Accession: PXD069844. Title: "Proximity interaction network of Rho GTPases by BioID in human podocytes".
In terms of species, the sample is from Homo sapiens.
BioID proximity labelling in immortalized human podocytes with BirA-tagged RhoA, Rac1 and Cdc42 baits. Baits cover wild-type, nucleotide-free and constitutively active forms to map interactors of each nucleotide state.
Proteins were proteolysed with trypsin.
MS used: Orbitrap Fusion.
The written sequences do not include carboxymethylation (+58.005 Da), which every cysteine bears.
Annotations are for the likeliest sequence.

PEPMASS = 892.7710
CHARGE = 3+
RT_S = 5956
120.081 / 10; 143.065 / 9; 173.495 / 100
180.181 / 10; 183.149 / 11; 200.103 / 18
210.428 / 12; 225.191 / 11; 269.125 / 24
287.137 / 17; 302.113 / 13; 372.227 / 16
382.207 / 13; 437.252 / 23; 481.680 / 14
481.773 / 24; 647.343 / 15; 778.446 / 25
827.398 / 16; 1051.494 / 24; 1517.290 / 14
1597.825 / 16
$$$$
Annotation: 372.227 = y3, 647.343 = y6, 1051.494 = y10, 200.103 = b2, 287.137 = b3, 827.398 = b8, 269.125 = b3-H2O, 382.207 = b4-H2O, 120.081 = F immonium
Possible identities: {"AQSLPSDQPVGTFSPLTTSDTSSPQK": "uncertain"}